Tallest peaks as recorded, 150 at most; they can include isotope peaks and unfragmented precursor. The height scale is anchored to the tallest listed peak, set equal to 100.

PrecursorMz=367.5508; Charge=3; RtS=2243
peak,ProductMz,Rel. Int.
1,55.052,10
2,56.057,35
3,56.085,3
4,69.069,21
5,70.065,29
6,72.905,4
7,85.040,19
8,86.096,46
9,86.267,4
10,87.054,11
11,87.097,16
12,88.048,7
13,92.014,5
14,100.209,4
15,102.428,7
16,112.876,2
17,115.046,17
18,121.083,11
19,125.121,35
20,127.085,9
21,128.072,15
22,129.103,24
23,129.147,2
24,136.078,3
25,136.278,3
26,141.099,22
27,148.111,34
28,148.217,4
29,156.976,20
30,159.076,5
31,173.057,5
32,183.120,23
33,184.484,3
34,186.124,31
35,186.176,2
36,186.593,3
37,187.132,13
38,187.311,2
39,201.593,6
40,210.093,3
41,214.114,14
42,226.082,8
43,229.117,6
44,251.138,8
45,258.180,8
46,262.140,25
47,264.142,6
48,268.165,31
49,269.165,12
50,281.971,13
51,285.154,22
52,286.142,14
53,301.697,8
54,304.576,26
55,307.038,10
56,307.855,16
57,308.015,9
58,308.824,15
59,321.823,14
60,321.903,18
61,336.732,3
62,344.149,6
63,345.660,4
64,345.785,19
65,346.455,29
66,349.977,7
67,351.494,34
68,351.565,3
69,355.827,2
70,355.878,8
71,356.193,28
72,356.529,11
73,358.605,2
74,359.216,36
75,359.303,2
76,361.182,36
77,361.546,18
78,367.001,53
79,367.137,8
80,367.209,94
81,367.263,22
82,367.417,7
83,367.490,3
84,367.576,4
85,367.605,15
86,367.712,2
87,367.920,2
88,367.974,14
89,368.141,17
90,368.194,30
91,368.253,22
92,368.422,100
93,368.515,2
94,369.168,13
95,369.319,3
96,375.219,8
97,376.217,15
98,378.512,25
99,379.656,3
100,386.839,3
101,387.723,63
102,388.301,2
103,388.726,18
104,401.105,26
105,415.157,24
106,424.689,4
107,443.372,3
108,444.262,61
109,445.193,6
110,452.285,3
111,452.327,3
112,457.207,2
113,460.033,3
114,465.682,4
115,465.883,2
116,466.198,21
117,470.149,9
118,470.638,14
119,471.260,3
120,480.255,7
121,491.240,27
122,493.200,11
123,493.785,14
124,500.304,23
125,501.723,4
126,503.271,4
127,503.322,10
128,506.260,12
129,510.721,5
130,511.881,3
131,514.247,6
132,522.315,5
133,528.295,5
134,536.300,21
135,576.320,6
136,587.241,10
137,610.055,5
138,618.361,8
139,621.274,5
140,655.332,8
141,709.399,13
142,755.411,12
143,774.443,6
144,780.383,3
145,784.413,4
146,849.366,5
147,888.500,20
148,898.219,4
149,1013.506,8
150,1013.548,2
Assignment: NVLGDVEVKK
Confidence in the match: fairly confident, 95%
Formula: C48H85N13O16
Monoisotopic mass: 1099.6237 Da
Precursor error: +6.2 ppm
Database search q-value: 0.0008
Protein: Uncharacterized protein (HFX_0161, I3R0Z2)
Species: Haloferax mediterranei
Residues the ladder does not order: N1-V2, E7-K10
Assigned peaks: 86.096 L/I immonium, 87.054 a1, 129.103 y1-H2O, 186.124 a2, 214.114 b2, 258.180 y2-NH3, 286.142 int. LGD, 301.697 y5^2, 344.149 int. DVE, 359.216 y6^2, 361.546 p-H2O^3, 387.723 y7^2, 444.262 y8^2, 503.322 y4, 774.443 y7

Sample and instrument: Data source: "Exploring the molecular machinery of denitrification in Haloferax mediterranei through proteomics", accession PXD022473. Taxonomy: Haloferax mediterranei ATCC 33500. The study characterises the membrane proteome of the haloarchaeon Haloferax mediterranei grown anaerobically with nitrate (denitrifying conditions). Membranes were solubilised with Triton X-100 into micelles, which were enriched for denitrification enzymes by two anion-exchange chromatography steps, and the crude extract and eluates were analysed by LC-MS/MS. Peptides were produced with trypsin as the protease. Which fragmentation method? CID.